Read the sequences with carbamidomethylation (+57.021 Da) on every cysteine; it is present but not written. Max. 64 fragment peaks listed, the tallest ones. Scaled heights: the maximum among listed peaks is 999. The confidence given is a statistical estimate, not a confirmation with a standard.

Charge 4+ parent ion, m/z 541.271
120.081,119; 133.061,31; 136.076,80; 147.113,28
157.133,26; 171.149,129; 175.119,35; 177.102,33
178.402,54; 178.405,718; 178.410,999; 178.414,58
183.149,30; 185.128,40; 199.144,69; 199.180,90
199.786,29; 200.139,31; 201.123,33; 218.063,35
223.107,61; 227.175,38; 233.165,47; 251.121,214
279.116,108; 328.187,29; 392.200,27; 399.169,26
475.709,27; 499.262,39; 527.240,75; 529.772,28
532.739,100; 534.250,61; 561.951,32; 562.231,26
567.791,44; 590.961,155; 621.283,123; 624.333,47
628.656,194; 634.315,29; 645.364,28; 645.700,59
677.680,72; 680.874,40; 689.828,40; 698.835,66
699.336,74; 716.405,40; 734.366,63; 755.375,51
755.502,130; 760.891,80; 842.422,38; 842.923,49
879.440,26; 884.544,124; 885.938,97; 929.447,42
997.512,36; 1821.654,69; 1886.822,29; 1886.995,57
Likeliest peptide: MFLSYCILHGSHGGGLASVR [99%]
Modified residues: only the fixed ones
Chemical formula: C95H148N28O26S2
Theoretical neutral mass: 2161.0561 Da
Matched intensity: 28%
Cleavages seen: 11 of 19
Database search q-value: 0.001
Source protein: DmX-like protein 1 (DMXL1, Q9Y485)
Location: 2132-2151
Taxon: Homo sapiens
Neutral mass: 2161.055 Da
Annotation: 175.119 y1, 716.405 y8, 997.512 y11, 499.262 y11++, 567.791 y12++, 624.333 y13++, 680.874 y14++, 760.891 y15++, 842.422 y16++, 561.951 y16+++, 885.938 y17++, 590.961 y17+++, 628.656 y18+++, 677.680 y19+++, 279.116 b2, 392.200 b3, 251.121 a2, 120.081 imm(F), 136.076 imm(Y), 842.923 y16++ isotope

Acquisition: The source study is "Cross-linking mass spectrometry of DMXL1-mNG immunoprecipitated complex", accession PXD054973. Sample origin: Homo sapiens. Recorded for this sample: strain: U2OS; material: cells; genotype: DMXL1-mNeonGreen tagged; extract: anti-mNeonGreen immunoprecipitate, DSSO cross-linked peptides. The proteins were cleaved with trypsin. Note that the data were acquired on Orbitrap Fusion Lumos with HCD fragmentation.